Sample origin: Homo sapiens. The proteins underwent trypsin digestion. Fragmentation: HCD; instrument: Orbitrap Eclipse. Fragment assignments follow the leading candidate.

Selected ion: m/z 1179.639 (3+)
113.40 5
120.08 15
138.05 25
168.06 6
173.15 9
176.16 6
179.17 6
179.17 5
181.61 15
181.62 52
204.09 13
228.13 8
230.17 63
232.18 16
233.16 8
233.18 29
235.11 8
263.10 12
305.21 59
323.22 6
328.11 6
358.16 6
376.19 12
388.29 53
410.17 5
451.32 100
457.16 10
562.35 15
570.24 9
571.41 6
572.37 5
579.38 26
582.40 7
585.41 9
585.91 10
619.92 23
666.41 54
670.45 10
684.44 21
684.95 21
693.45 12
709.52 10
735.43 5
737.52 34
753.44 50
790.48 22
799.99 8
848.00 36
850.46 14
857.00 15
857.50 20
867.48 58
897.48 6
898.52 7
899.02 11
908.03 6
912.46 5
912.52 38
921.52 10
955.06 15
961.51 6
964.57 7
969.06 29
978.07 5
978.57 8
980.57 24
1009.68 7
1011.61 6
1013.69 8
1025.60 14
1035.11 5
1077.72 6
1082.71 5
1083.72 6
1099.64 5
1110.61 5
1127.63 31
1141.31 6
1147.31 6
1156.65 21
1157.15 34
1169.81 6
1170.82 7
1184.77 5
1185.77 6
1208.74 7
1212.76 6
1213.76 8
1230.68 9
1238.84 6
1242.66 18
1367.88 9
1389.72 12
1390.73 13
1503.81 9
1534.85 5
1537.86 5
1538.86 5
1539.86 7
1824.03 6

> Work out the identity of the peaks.
451.32 y_1 +K(tmtpro), 579.38 y_2 +Q, 666.41 y_3 +S, 753.44 y_4 +S, 867.48 y_5 +N, 980.57 y_6 +L, 1127.63 y_7 +F, 1242.66 y_8 +D, 1389.72 y_9 +F, 737.52 b_1 +(tmtpro)-K(tmtpro), 1169.81 b_2 +K(tmtpro), 585.41 b_2^2+, 961.51 b_8^2+, 562.35 y_2-17, 735.43 y_4-18, 850.46 y_5-17, 1110.61 y_7-17, 1238.84 b_3-98, 619.92 b_3-98^2+, 1367.88 b_4-98, 684.44 b_4-98^2+, 790.48 b_6-98^2+, 848.00 b_7-98^2+, 1824.03 b_8-98, 912.52 b_8-98^2+, 969.06 b_9-98^2+, 1025.60 b_10-98^2+, 1156.65 b_12-98^2+, 709.52 a_1, 228.13 int LN, 235.11 int FD-28, 263.10 int FD, 328.11 int PDD, 358.16 int DEL, 376.19 int LFD, 410.17 int FDF, 457.16 int EPDD, 570.24 int PDDEL, 120.08 immonium F, 305.21 intact tag, 585.91 b_2^2+ M+1, 684.95 b_4-98^2+ M+1, 1157.15 b_12-98^2+ M+1, 1170.82 b_2 M+1, 1390.73 y_9 M+1

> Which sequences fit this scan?
(tmtpro)-K(tmtpro)K(tmtpro)S(ph)EPDDELLFDFLNSSQK(tmtpro) - 0.99

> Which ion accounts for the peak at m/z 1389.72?
m/z 1389.72 is labelled y_9, which refers to the last 9 residues (FDFLNSSQK), charge 1+.